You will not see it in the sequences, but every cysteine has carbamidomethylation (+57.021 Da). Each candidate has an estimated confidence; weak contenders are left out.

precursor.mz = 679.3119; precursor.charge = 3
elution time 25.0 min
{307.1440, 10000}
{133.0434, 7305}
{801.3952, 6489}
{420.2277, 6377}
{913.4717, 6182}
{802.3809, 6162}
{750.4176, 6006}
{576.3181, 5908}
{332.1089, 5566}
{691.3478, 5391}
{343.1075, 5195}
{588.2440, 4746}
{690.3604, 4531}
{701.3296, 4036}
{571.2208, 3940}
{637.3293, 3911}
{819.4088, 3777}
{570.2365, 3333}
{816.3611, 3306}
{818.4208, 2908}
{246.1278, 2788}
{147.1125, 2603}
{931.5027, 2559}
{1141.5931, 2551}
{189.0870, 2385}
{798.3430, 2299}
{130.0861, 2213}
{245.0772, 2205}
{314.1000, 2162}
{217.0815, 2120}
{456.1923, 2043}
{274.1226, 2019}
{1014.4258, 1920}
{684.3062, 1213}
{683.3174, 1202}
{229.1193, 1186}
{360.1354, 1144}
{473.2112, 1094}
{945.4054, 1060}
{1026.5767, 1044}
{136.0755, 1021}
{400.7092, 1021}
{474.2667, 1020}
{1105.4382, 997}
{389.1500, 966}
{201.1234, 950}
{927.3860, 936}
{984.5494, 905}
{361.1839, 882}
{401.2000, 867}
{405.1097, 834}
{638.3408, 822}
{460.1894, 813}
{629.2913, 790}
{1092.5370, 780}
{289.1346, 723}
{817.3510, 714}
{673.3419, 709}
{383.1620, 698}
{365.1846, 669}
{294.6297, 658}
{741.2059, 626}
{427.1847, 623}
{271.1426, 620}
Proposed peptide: QACIDIDECIQNGVLCK (confidence 99%)
PTMs: only the fixed ones
Calculated monoisotopic mass: 2034.9173 Da
Error: -1.7 ppm
Explained intensity: 64%
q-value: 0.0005
Organism: Homo sapiens
Precursor neutral mass: 2034.914 Da
Order taken from the database: Q1-C3, G13-V14
Assigned peaks: 130.0861 = y(1)-NH3, 133.0434 = imm C(cam), 147.1125 = y(1), 201.1234 = int(ID-CO), 217.0815 = int(DE-CO), 229.1193 = int(ID), 245.0772 = int(DE), 246.1278 = int(CI-CO), 271.1426 = int(NGV), 274.1226 = int(CI), 289.1346 = y(2)-H2O, 307.1440 = y(2), 343.1075 = b(3)-NH3, 360.1354 = b(3), 389.1500 = int(CID), 401.2000 = y(7)-NH3²⁺, 405.1097 = int(DEC), 420.2277 = y(3), 456.1923 = b(4)-NH3, 460.1894 = int(ACID), 473.2112 = b(4), 570.2365 = b(5)-H2O, 571.2208 = b(5)-NH3, 576.3181 = y(5), 588.2440 = b(5), 673.3419 = y(6)-NH3, 683.3174 = b(6)-H2O, 684.3062 = b(6)-NH3, 690.3604 = y(6), 701.3296 = b(6), 798.3430 = b(7)-H2O, 801.3952 = y(7)-NH3, 816.3611 = b(7), 818.4208 = y(7), 927.3860 = b(8)-H2O, 931.5027 = y(8), 945.4054 = b(8), 1105.4382 = b(9)

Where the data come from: Derived from Homo sapiens. Sample details: strain: HEK293T; material: recombinant protein purified from conditioned medium; genotype: wild type; protein: FBN2 N-terminal fragment. Enzyme used for proteolysis: trypsin. Fragmentation was carried out by HCD, with Q Exactive as the instrument.